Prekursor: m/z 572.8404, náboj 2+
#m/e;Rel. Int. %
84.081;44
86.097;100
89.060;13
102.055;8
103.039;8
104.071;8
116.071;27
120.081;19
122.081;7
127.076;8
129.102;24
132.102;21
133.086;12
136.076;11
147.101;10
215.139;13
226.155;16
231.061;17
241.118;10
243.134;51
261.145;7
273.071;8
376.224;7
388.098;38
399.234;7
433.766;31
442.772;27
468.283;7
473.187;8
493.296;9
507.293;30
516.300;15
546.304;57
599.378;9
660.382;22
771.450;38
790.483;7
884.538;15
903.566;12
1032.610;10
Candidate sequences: {"RELFPKLEL": "99%"}
Modifications: none
Chemical formula: C54H89N13O14
Theoretical neutral mass: 1143.6652 Da
Explained intensity: 62%
Backbone bonds with an ion: 5 of 8
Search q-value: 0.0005
Protein: Cohesin subunit SA-1 (STAG1, Q8WVM7)
Residues: 361-369
Protein's organism: Homo sapiens
Precursor neutral mass: 1143.666 Da
Peaks accounted for: 84.081 (imm(K-17)), 86.097 (imm(L/I)), 102.055 (imm(E)), 120.081 (imm(F)), 132.102 (y1), 226.155 (internal-PK), 243.134 (y2-18), 261.145 (y2), 399.234 (b3), 433.766 (b7-18(2+)), 442.772 (b7(2+)), 468.283 (internal-PKLE), 507.293 (b8(2+)), 546.304 (b4), 599.378 (y5), 771.450 (b6), 884.538 (b7)

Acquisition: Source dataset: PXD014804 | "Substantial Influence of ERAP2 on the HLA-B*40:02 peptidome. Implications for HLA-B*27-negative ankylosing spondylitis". Species sampled: Homo sapiens. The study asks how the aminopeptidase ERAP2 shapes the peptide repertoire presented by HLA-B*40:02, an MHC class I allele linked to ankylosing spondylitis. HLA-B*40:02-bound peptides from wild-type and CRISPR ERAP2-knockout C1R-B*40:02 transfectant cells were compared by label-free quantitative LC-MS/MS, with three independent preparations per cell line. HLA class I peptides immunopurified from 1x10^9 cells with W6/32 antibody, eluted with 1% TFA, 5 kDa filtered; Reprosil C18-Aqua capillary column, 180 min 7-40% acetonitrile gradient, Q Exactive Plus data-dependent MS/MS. Recorded for this sample: strain: HMy2.C1R transfected with HLA-B*40:02; material: B lymphoblastoid cells; extract: HLA class I-bound peptides (W6/32 immunoaffinity, acid elution). Digestion protocol: none (no protease). The technique used to fragment the peptides was HCD.